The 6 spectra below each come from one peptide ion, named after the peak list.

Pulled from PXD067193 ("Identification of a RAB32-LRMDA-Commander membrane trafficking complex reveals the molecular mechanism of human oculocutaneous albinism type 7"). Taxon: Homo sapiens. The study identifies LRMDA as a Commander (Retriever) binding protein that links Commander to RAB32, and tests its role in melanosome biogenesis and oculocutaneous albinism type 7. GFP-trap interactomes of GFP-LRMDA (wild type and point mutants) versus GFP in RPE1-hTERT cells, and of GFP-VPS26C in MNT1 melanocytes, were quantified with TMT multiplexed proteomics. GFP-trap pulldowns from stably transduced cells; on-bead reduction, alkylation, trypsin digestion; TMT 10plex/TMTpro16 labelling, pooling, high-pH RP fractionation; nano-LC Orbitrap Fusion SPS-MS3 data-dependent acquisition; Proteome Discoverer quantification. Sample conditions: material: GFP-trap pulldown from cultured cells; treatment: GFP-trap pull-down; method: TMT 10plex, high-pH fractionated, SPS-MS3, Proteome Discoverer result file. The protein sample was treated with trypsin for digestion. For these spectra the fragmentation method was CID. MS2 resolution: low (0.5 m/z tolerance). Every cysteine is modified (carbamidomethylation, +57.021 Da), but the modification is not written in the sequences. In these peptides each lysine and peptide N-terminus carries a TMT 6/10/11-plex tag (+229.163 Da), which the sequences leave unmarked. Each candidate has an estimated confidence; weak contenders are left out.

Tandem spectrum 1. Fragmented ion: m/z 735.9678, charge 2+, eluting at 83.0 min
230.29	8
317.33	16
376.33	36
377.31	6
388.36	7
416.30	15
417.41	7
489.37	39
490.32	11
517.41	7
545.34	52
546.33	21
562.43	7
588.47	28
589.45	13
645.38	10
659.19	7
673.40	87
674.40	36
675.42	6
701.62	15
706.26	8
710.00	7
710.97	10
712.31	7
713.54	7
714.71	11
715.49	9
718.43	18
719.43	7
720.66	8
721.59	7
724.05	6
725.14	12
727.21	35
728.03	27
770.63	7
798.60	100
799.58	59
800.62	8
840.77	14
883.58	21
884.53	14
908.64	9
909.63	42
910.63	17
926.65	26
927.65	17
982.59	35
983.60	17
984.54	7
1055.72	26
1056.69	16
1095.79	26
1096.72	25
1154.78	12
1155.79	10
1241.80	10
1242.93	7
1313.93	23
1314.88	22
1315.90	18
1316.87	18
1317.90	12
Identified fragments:
376.33	y1 +K
489.37	y2 +L
588.47	y3 +V
701.62	y4 +I
798.60	y5 +P
926.65	y6 +Q
1055.72	y7 +E
1154.78	y8 +V
317.33	b1 +S
416.30	b2 +V
545.34	b3 +E
673.40	b4 +Q
770.63	b5 +P
883.58	b6 +I
982.59	b7 +V
1095.79	b8 +L
908.64	y6-H2O
909.63	y6-NH3
388.36	a2
517.41	a3
645.38	a4
727.21	parent-H2O^2
377.31	y1 isotope
490.32	y2 isotope
546.33	b3 isotope
589.45	y3 isotope
674.40	b4 isotope
799.58	y5 isotope
884.53	b6 isotope
910.63	y6-NH3 isotope
927.65	y6 isotope
983.60	b7 isotope
1056.69	y7 isotope
1155.79	y8 isotope
Putative peptide: SVEQPIVLK [0.99]
Elemental formula: C62[13C]8H121N13[15N]2O18
Cleavages seen: 8 of 8
Protein match: Ras GTPase-activating protein 3 (RASA3, Q14644)

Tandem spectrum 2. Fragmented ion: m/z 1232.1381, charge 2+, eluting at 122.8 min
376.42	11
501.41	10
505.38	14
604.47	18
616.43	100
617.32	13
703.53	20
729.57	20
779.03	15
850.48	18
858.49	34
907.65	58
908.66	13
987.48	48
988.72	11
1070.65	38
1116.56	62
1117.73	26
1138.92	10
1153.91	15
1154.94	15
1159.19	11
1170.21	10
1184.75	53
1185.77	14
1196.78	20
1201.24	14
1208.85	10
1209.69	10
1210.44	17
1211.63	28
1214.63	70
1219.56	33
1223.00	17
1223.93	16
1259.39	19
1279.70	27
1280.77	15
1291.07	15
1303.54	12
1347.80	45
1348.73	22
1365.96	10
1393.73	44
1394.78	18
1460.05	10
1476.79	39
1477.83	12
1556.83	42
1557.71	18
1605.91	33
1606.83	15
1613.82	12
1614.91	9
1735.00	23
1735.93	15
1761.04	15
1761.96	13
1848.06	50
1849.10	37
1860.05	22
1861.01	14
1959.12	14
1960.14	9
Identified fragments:
376.42	y1 +K
505.38	y2 +E
604.47	y3 +V
703.53	y4 +V
850.48	y5 +F
907.65	y6 +G
1070.65	y7 +Y
1184.75	y8 +N
1347.80	y9 +Y
1476.79	y10 +E
1605.91	y11 +E
1735.00	y12 +E
1848.06	y13 +I
501.41	b3 +SLA
616.43	b4 +D
729.57	b5 +I
858.49	b6 +E
987.48	b7 +E
1116.56	b8 +E
1279.70	b9 +Y
1393.73	b10 +N
1556.83	b11 +Y
1613.82	b12 +G
1761.04	b13 +F
1860.05	b14 +V
1959.12	b15 +V
617.32	b4 isotope
908.66	y6 isotope
1117.73	b8 isotope
1185.77	y8 isotope
1280.77	b9 isotope
1348.73	y9 isotope
1394.78	b10 isotope
1477.83	y10 isotope
1557.71	b11 isotope
1606.83	y11 isotope
1614.91	b12 isotope
1735.93	y12 isotope
1761.96	b13 isotope
1849.10	y13 isotope
1861.01	b14 isotope
1960.14	b15 isotope
Putative peptide: SLADIEEEYNYGFVVEK [0.99]
Elemental formula: C107[13C]8H173N21[15N]2O36
Cleavages seen: 14 of 16
Protein match: Multivesicular body subunit 12A (MVB12A, Q96EY5)

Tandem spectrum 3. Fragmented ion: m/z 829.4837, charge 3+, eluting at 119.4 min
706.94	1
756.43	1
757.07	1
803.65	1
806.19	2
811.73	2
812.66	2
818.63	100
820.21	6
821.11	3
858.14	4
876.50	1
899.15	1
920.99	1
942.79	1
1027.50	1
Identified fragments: no ion series assigned
Putative peptide: KGFEFTLMVVGESGLGK [0.90]
Elemental formula: C106[13C]12H191N22[15N]3O30S
Cleavages seen: 0 of 16
Protein match: Septin-2 (SEPTIN2, Q15019)

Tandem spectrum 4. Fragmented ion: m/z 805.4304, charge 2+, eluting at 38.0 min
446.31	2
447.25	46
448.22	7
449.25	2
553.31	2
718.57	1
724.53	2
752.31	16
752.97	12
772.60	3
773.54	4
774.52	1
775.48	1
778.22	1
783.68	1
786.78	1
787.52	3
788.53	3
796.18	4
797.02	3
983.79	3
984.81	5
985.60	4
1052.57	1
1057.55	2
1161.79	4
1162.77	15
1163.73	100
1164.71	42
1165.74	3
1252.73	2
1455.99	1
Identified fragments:
553.31	y4
1057.55	b7
787.52	a5
Putative peptide: QAEEQIEHLQR [0.90]
Elemental formula: C65[13C]4H113N20[15N]O23
Cleavages seen: 1 of 10
Protein match: E3 ubiquitin-protein ligase BRE1B (RNF40, O75150)

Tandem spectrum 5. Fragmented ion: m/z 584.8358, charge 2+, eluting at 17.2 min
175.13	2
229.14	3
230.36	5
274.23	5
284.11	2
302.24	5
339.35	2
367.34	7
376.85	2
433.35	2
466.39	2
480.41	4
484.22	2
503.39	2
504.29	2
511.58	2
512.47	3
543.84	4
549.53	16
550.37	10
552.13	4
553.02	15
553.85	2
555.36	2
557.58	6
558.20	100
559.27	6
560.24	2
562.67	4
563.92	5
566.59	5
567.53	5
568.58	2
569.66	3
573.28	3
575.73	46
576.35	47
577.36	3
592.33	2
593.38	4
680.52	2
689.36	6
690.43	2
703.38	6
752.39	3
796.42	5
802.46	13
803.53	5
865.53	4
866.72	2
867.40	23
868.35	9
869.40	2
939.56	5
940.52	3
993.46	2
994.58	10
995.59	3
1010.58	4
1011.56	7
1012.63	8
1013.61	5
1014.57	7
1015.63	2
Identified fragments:
175.13	y1 +R
576.35	y5
689.36	y6 +L
802.46	y7 +L
367.34	b1 +H
480.41	b2 +L
593.38	b3 +L
680.52	b4 +S
865.53	b6 +GQ
994.58	b7 +E
575.73	parent-H2O^2
577.36	y5 isotope
690.43	y6 isotope
803.53	y7 isotope
866.72	b6 isotope
995.59	b7 isotope
Putative peptide: HLLSGQER [0.95]
Elemental formula: C47[13C]4H86N15[15N]O15
Cleavages seen: 6 of 7
Protein match: Tyrosine-protein phosphatase non-receptor type 14 (PTPN14, Q15678)

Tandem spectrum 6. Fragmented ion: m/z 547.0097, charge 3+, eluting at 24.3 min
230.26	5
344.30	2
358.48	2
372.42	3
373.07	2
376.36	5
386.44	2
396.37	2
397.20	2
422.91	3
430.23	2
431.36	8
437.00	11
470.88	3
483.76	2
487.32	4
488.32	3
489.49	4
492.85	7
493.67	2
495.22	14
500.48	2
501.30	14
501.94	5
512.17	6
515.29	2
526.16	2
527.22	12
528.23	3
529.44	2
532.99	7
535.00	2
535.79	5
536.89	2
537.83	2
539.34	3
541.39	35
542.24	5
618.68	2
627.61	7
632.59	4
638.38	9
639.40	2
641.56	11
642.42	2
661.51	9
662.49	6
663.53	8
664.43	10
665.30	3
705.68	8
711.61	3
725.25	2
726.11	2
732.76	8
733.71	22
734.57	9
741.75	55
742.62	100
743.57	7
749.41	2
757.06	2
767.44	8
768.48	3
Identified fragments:
376.36	y1 +K
539.34	y2 +Y
638.38	y3 +V
767.44	y4 +E
627.61	y6^2 +KE
437.00	b3^2 +RKE
501.30	b4^2 +E
541.39	parent-H2O^3
639.40	y3 isotope
768.48	y4 isotope
Putative peptide: RKEEVYK [0.99]
Elemental formula: C66[13C]12H130N15[15N]3O19
Cleavages seen: 5 of 6
Protein match: Coiled-coil domain-containing protein 22 (CCDC22, O60826)